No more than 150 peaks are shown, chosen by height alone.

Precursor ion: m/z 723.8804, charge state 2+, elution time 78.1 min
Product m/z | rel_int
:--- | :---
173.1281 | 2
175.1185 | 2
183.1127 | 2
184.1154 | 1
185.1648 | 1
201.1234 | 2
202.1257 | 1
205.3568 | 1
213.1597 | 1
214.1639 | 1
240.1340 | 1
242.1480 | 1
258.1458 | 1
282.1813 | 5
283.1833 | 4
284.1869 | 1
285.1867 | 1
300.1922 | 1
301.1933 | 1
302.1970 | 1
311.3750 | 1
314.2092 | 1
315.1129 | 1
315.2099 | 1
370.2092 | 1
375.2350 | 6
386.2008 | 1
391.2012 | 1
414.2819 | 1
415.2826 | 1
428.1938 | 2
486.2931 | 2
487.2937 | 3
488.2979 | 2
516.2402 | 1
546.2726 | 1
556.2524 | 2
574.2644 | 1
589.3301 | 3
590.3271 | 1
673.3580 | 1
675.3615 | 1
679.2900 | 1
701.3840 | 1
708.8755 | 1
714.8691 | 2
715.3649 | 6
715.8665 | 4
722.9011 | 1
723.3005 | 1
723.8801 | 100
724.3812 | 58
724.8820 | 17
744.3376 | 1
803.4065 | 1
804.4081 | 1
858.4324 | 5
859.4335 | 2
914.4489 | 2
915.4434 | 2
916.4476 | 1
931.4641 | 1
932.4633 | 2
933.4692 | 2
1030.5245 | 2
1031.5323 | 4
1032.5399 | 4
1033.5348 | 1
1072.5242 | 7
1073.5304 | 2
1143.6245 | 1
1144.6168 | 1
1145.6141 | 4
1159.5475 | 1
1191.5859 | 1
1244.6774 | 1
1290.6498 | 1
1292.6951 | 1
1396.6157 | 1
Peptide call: RVSALESDVDSLR - firm, 99%
Calculated monoisotopic mass: 1445.7474 Da
Precursor mass error: -0.8 ppm
Backbone bonds with an ion: 6 of 12
Protein match: Peptidoglycan associated lipoprotein (pal, O67903)
Precursor neutral mass: 1445.746 Da
Peak labels:
mz,ion
175.1185,y1
375.2350,y3
589.3301,y5
1191.5859,y11
1290.6498,y12
858.4324,b8
1072.5242,b10
1159.5475,b11
714.8691,precursor-H2O++
715.3649,precursor-NH3++
723.8801,precursor++
240.1340,VSA-H2O internal
258.1458,VSA internal
715.8665,precursor-NH3++ 13C
724.3812,precursor++ 13C
724.8820,precursor++ 13C2
859.4335,b8 13C
1073.5304,b10 13C

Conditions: The sample analysed here came from Aquifex aeolicus. Digestion of the proteins employed trypsin. Measured on Q Exactive (HCD).